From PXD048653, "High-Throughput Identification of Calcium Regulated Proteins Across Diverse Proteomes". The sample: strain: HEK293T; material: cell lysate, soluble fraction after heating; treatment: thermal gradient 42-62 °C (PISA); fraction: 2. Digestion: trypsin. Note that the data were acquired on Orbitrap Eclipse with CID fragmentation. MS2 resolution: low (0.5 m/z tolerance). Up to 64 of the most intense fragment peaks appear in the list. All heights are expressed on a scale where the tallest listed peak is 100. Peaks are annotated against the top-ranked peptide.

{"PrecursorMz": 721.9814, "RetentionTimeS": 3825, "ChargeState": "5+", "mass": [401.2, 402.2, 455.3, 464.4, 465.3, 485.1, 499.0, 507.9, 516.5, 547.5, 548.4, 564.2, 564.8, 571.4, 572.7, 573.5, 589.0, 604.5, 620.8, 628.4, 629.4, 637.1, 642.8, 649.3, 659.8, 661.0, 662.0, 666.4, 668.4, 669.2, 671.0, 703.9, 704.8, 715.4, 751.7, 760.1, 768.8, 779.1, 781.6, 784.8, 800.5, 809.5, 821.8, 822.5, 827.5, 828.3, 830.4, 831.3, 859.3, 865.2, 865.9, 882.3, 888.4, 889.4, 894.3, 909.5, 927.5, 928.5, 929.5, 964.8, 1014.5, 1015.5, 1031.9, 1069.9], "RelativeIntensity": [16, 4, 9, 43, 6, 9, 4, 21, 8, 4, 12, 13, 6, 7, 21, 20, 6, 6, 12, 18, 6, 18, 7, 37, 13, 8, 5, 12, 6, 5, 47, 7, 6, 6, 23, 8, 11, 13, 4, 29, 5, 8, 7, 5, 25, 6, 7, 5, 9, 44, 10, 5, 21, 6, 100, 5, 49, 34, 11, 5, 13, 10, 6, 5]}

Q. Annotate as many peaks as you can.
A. 894.3: y_14(2+), 927.5: y_9, 865.2: b_18(3+), 464.4: y_9(2+), 928.5: y_9 M+1, 784.8: b_16(3+), 751.7: b_15(3+), 507.9: y_10(2+), 637.1: b_9(2+), 628.4: y_6, 401.2: y_3, 1014.5: y_10, 1015.5: y_10 M+1, 485.1: b_5, 516.5: b_7(2+), 571.4: y_5, 629.4: y_6 M+1, 715.4: y_7, 909.5: y_9-H2O, 402.2: y_3 M+1

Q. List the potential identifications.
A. GGEQINK(tmtpro)IQQDSGC(cam)K(tmtpro)VQISPDSGGLPER - 99%

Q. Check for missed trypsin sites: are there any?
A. Number missed: 2, directly after K7 and K15.

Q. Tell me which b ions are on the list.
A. b5, b7, b9, b15, b16 and b18.

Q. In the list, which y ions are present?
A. y3, y5, y6, y7, y9, y10 and y14.

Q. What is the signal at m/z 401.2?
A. The ion observed at m/z 401.2 is y_3. It represents the last 3 residues (PER), charge 1+.